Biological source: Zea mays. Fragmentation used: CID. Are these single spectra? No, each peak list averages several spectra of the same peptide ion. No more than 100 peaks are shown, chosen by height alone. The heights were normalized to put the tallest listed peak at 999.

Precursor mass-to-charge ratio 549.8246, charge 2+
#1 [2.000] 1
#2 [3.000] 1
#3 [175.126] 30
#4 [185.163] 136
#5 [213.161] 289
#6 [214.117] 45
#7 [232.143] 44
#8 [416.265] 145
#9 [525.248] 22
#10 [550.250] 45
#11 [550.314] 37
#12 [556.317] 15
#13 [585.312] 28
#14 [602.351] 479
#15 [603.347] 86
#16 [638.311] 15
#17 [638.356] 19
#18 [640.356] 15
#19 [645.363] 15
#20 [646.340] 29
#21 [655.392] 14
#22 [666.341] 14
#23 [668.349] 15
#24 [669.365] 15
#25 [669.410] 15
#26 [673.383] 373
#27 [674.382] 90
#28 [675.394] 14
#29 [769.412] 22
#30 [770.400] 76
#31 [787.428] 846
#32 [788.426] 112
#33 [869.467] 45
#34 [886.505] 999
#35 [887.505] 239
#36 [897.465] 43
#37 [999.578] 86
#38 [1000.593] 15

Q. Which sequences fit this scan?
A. VLVNAWALGR, 0.99

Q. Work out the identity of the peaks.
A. y2 232.14 | y4 416.27 | y5 602.35 | y6 673.38 | y7 787.43 | y8 886.51 | y9 999.58 | b2 213.16 | y5-NH3 585.31 | y7-NH3 770.40 | y8-NH3 869.47 | a2 185.16 | internal-VN 214.12 | y5 isotope 603.35 | y6 isotope 674.38 | y6 2nd isotope 675.39 | y7 isotope 788.43 | y8 isotope 887.51 | y9 isotope 1000.59

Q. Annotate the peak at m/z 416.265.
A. mz=416.265; ion=y4; description=the last 4 residues (ALGR), charge 1+

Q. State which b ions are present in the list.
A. b2.